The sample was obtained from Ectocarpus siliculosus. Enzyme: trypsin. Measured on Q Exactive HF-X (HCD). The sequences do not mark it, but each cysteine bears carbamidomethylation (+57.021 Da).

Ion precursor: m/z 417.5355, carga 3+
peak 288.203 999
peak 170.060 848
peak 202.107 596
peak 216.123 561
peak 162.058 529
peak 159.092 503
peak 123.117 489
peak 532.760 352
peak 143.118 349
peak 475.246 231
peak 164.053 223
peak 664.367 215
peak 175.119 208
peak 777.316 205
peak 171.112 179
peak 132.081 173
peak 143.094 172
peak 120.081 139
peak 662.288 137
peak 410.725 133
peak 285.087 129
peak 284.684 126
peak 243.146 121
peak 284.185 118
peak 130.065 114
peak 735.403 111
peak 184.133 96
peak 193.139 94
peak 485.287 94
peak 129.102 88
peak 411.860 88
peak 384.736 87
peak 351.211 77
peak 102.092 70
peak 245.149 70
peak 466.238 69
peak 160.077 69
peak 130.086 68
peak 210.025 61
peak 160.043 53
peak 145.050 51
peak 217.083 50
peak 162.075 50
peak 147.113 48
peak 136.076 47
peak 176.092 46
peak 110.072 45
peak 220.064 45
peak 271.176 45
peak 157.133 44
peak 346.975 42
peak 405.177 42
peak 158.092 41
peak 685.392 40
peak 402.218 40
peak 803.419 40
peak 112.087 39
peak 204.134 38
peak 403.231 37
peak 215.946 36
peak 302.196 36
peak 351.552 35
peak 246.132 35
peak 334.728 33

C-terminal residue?
R, that is, arginine.

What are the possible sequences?
WDEGGRFDLR [0.99]

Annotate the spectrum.
y2 = 288.203; Imm-W = 159.092; y9^2+ = 532.760; y8^2+ = 475.246; y1 = 175.119; Imm-F = 120.081; y7^2+ = 410.725; parent-NH3^3+ = 411.860; y8-H2O^2+ = 466.238; y2-NH3 = 271.176; y1-NH3 = 158.092; y7-NH3 = 803.419; Imm-R-NH3 = 112.087; y3 = 403.231

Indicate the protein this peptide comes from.
Uncharacterized protein (Esi_0228_0036, D7FS75), residues 160 to 169.